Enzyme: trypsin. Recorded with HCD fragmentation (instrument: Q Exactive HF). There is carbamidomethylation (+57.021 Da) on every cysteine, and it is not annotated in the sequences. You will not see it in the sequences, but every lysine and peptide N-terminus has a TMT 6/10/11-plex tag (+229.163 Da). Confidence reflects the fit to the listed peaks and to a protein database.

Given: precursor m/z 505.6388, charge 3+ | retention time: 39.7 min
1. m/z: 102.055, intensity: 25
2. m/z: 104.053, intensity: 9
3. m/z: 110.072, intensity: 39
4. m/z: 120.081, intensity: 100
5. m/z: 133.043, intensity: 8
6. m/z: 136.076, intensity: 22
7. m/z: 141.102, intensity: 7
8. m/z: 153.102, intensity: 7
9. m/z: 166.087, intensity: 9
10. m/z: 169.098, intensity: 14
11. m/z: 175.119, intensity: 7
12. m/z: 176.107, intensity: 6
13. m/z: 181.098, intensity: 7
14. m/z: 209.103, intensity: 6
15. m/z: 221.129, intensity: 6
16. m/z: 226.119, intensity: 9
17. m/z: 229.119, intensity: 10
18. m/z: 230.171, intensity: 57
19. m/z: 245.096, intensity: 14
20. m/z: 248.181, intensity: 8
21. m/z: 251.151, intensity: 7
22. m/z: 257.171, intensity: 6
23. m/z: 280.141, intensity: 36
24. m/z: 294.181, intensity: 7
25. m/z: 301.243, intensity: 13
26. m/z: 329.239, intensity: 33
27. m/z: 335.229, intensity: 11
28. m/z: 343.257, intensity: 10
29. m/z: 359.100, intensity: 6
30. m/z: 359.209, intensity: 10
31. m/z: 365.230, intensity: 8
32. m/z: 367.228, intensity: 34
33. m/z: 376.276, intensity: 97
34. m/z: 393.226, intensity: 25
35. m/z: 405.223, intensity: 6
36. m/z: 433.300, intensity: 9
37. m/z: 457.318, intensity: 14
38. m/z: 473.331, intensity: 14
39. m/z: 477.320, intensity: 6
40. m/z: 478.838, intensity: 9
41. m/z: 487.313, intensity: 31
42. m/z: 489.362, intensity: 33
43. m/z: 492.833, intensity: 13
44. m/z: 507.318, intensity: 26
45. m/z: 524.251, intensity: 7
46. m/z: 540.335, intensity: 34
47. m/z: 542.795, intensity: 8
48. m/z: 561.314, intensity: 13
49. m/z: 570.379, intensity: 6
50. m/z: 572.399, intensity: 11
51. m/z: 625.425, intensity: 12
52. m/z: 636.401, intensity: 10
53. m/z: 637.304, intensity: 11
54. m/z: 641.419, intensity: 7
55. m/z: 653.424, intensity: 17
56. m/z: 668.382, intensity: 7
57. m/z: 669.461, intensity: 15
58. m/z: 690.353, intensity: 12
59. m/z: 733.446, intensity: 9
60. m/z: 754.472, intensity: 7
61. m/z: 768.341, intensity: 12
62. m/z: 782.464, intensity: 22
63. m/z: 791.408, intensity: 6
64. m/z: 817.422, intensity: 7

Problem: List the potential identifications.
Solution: VPGGIEPM[Oxidation]LK
Estimated confidence: 99%

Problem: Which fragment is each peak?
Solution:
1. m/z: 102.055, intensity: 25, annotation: immonium E
2. m/z: 104.053, intensity: 9, annotation: immonium M
3. m/z: 110.072, intensity: 39, annotation: ?
4. m/z: 120.081, intensity: 100, annotation: ?
5. m/z: 133.043, intensity: 8, annotation: ?
6. m/z: 136.076, intensity: 22, annotation: ?
7. m/z: 141.102, intensity: 7, annotation: ?
8. m/z: 153.102, intensity: 7, annotation: ?
9. m/z: 166.087, intensity: 9, annotation: ?
10. m/z: 169.098, intensity: 14, annotation: ?
11. m/z: 175.119, intensity: 7, annotation: ?
12. m/z: 176.107, intensity: 6, annotation: ?
13. m/z: 181.098, intensity: 7, annotation: ?
14. m/z: 209.103, intensity: 6, annotation: ?
15. m/z: 221.129, intensity: 6, annotation: ?
16. m/z: 226.119, intensity: 9, annotation: ?
17. m/z: 229.119, intensity: 10, annotation: ?
18. m/z: 230.171, intensity: 57, annotation: cleaved tag
19. m/z: 245.096, intensity: 14, annotation: ?
20. m/z: 248.181, intensity: 8, annotation: ?
21. m/z: 251.151, intensity: 7, annotation: ?
22. m/z: 257.171, intensity: 6, annotation: ?
23. m/z: 280.141, intensity: 36, annotation: ?
24. m/z: 294.181, intensity: 7, annotation: ?
25. m/z: 301.243, intensity: 13, annotation: a1
26. m/z: 329.239, intensity: 33, annotation: b1
27. m/z: 335.229, intensity: 11, annotation: y4-CH4SO^2+
28. m/z: 343.257, intensity: 10, annotation: ?
29. m/z: 359.100, intensity: 6, annotation: ?
30. m/z: 359.209, intensity: 10, annotation: ?
31. m/z: 365.230, intensity: 8, annotation: ?
32. m/z: 367.228, intensity: 34, annotation: y4^2+
33. m/z: 376.276, intensity: 97, annotation: y1
34. m/z: 393.226, intensity: 25, annotation: ?
35. m/z: 405.223, intensity: 6, annotation: ?
36. m/z: 433.300, intensity: 9, annotation: ?
37. m/z: 457.318, intensity: 14, annotation: ?
38. m/z: 473.331, intensity: 14, annotation: ?
39. m/z: 477.320, intensity: 6, annotation: ?
40. m/z: 478.838, intensity: 9, annotation: ?
41. m/z: 487.313, intensity: 31, annotation: ?
42. m/z: 489.362, intensity: 33, annotation: y2
43. m/z: 492.833, intensity: 13, annotation: ?
44. m/z: 507.318, intensity: 26, annotation: ?
45. m/z: 524.251, intensity: 7, annotation: ?
46. m/z: 540.335, intensity: 34, annotation: b4
47. m/z: 542.795, intensity: 8, annotation: ?
48. m/z: 561.314, intensity: 13, annotation: ?
49. m/z: 570.379, intensity: 6, annotation: ?
50. m/z: 572.399, intensity: 11, annotation: y3-CH4SO
51. m/z: 625.425, intensity: 12, annotation: a5
52. m/z: 636.401, intensity: 10, annotation: y3
53. m/z: 637.304, intensity: 11, annotation: ?
54. m/z: 641.419, intensity: 7, annotation: ?
55. m/z: 653.424, intensity: 17, annotation: b5
56. m/z: 668.382, intensity: 7, annotation: ?
57. m/z: 669.461, intensity: 15, annotation: ?
58. m/z: 690.353, intensity: 12, annotation: ?
59. m/z: 733.446, intensity: 9, annotation: y4
60. m/z: 754.472, intensity: 7, annotation: a6
61. m/z: 768.341, intensity: 12, annotation: ?
62. m/z: 782.464, intensity: 22, annotation: b6
63. m/z: 791.408, intensity: 6, annotation: ?
64. m/z: 817.422, intensity: 7, annotation: ?